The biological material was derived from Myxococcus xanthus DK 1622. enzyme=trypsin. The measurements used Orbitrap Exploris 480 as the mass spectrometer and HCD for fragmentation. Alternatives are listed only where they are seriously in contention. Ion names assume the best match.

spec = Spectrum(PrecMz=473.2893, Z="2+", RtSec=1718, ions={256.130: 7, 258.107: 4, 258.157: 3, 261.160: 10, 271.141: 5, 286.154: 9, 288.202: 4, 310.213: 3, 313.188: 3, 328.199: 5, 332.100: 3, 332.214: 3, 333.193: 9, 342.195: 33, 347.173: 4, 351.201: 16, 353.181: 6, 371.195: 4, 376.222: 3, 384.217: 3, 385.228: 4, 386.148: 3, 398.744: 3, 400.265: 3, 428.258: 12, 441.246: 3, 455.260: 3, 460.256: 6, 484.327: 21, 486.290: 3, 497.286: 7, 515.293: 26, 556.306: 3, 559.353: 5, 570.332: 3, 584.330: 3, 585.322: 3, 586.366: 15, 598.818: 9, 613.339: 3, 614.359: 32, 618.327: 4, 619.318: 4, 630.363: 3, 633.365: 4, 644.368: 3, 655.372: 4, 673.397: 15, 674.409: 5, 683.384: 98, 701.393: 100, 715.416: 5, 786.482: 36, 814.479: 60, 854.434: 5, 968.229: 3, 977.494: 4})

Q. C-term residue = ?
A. It is leucine or isoleucine (L/I).

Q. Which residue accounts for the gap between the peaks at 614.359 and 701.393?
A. Delta = 87.034; match: serine (S) (residue mass 87.032).

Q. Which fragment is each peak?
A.
- b2, 258.157
- y3, 332.214
- b7-H2O^2, 342.195
- b7^2, 351.201
- b8-H2O^2, 398.744
- a4, 400.265
- b4, 428.258
- b5-H2O, 497.286
- b5, 515.293
- a6, 586.366
- b6, 614.359
- a7, 673.397
- b7-H2O, 683.384
- b7, 701.393
- a8, 786.482
- b8, 814.479

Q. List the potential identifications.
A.
#1 RTGLSVSLL | 0.99

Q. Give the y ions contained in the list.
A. y3.

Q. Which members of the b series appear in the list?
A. b2, b4, b5, b6, b7 and b8.

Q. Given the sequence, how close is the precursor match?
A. The theoretical value, m/z 473.2900, yields a relative error of -1.5 ppm.

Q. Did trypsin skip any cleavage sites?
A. Cleavage was missed after R1, for a total of 1.